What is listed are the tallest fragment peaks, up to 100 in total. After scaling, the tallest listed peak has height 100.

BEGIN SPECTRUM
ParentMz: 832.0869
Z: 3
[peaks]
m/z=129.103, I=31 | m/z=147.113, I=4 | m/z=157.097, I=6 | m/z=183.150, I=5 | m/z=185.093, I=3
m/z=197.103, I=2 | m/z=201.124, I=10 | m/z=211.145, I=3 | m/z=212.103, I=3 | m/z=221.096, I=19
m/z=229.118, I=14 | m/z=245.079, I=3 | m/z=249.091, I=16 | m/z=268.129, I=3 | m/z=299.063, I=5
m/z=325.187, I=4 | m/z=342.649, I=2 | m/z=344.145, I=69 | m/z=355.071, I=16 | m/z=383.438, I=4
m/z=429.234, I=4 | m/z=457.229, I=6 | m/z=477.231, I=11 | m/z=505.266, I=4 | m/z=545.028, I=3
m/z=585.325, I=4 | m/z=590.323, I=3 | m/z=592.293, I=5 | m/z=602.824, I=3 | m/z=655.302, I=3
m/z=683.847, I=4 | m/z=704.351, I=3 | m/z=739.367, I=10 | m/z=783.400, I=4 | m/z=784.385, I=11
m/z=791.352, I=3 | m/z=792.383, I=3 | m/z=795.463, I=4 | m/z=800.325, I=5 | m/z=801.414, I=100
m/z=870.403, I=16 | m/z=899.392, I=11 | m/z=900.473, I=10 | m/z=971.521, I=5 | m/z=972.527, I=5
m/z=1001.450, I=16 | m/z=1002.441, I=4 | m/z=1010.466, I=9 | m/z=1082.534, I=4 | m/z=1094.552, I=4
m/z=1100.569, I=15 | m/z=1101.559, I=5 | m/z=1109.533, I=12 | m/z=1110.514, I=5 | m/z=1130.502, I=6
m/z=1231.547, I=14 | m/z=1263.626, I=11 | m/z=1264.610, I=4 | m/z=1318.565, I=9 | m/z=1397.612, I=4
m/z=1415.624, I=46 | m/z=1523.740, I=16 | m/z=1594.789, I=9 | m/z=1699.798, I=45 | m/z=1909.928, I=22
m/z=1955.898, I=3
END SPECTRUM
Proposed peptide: VEDLKPIPDSHYEAVPNLSNEK
Estimated confidence: confident
Mods: none | Molecular formula: C110H172N28O38 | Precursor error: +0.1 ppm | Cleavages seen: 14 of 21
Annotation:
129.103 y1-H2O
147.113 y1
183.150 int(PI-CO)
201.124 a2
211.145 int(PI)
212.103 int(PN)
229.118 b2
245.079 int(ED)
325.187 int(PNL)
344.145 b3
429.234 a4
457.229 b4
477.231 y4
585.325 b5
590.323 y5
655.302 int(PNLSNE)
704.351 y6
783.400 y7-H2O
784.385 y7-NH3
795.463 b7
801.414 y7
900.473 y8
971.521 y9
972.527 y9 M+1
1082.534 y10-H2O
1100.569 y10
1263.626 y11
1523.740 b13
1594.789 b14
1699.798 y15
1909.928 y17

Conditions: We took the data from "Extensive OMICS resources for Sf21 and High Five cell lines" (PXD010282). Species in the dataset: Spodoptera frugiperda and Trichoplusia ni. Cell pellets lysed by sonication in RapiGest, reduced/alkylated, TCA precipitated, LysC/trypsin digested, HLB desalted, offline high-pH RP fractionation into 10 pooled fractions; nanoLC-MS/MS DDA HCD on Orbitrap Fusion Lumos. Sample details: strain: High Five; material: cells; extract: tryptic peptides, high pH reversed-phase prefractionated; method: MaxQuant Andromeda peak list, HCD FTMS. Cleaved with trypsin. Fragment m/z values are singly charged equivalents where a charge could be assigned, and as recorded otherwise.